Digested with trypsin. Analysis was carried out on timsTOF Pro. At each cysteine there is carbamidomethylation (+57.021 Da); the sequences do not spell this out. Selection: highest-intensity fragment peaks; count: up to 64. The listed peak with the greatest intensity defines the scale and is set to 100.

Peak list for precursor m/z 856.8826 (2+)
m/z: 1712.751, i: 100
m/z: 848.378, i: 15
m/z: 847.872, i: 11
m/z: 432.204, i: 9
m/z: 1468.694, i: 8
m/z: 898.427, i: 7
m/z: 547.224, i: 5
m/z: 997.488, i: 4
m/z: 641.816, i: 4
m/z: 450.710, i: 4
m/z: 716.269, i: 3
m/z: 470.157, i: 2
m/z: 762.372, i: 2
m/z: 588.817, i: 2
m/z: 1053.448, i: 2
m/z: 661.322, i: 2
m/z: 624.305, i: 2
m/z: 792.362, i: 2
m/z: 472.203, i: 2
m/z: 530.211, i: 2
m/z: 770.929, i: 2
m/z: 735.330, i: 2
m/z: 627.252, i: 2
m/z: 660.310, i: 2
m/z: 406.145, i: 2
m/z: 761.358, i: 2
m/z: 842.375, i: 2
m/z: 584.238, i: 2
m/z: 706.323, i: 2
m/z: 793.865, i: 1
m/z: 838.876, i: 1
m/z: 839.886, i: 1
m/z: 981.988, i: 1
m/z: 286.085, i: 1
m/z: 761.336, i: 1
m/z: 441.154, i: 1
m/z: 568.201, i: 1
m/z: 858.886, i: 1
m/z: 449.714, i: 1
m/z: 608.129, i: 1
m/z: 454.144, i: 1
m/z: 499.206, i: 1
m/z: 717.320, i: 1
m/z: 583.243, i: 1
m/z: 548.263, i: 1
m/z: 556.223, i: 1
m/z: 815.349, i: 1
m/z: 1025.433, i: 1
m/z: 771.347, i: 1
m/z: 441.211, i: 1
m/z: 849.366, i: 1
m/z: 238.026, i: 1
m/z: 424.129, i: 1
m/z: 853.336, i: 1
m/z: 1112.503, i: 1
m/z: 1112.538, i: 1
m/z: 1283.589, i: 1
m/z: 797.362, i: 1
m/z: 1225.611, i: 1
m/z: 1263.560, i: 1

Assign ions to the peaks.
432.204 -> y3 +CPR | 547.224 -> y4 +D | 660.310 -> y5 +I | 761.358 -> y6 +T | 898.427 -> y7 +H | 449.714 -> y7^2+ | 997.488 -> y8 +V | 1112.503 -> y9 +D | 1225.611 -> y10 +L | 641.816 -> y11^2+ +G | 706.323 -> y12^2+ +E | 1468.694 -> y13 +G | 792.362 -> y14^2+ +D | 716.269 -> b7 | 815.349 -> b8 +V | 1053.448 -> b10 +HT | 530.211 -> y4-17 | 470.157 -> b5-18 | 583.243 -> b6-18 | 1263.560 -> b12-18 | 847.872 -> precursor-18^2+ | 848.378 -> precursor-17^2+ | 1712.751 -> precursor

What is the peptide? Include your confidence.
EDGEGLDVHTIDCPR
Probability: 99%

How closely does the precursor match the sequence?
m/z calculated: 856.8809. Resulting error: +2.0 ppm.

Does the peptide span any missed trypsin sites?
Zero missed sites.

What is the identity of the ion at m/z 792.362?
The peak at m/z 792.362 is y14^2+: the last 14 residues (DGEGLDVHTIDCPR), charge 2+.